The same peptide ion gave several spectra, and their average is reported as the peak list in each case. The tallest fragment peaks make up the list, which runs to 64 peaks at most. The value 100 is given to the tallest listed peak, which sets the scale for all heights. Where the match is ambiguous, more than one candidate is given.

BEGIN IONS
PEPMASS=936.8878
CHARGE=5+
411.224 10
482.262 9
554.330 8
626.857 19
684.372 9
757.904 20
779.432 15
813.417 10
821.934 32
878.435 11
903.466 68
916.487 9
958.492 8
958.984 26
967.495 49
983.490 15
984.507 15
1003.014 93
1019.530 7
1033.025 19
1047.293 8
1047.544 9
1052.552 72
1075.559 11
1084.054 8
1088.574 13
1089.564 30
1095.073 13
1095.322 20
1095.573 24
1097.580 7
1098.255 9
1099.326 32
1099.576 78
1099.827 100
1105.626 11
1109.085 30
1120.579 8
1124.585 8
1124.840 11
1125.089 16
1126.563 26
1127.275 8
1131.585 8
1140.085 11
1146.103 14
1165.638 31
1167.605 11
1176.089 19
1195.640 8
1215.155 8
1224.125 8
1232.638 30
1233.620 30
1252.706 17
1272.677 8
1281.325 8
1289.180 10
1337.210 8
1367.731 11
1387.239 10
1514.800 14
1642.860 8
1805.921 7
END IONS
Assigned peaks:
411.224  y3
482.262  y4
779.432  y7
1105.626  y10
1252.706  y11
626.857  y11^2+
1367.731  y12
684.372  y12^2+
1514.800  y13
757.904  y13^2+
1642.860  y14
821.934  y14^2+
1805.921  y15
903.466  y15^2+
967.495  y16^2+
1003.014  y17^2+
1052.552  y18^2+
1109.085  y19^2+
1165.638  y20^2+
1215.155  y21^2+
1272.677  y22^2+
1387.239  y24^2+
1097.580  y29^3+
1088.574  b10
1126.563  b21^2+
1176.089  b22^2+
1232.638  b23^2+
1289.180  b24^2+
916.487  b26^3+
813.417  y14-17^2+
958.492  y16-18^2+
958.984  y16-17^2+
1224.125  b23-17^2+
554.330  int(PITNK)
Rank 1: NATPITNKFTNTSGFANKTQDVLLVAQYQFDFGLRPSIAYTK [probable]
Mods: none
Calculated monoisotopic mass: 4679.4024 Da
Share of listed intensity explained: 57%
Protein: Outer membrane porin F (ompF, P02931)
Taxon: Escherichia coli
Stretches of unproven order: N1-T10, N11-S13, G14-K18, T19-Q20, G33-R35, P36-I38, Y40-K42

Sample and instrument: organism=Escherichia coli. Fragmentation technique: HCD.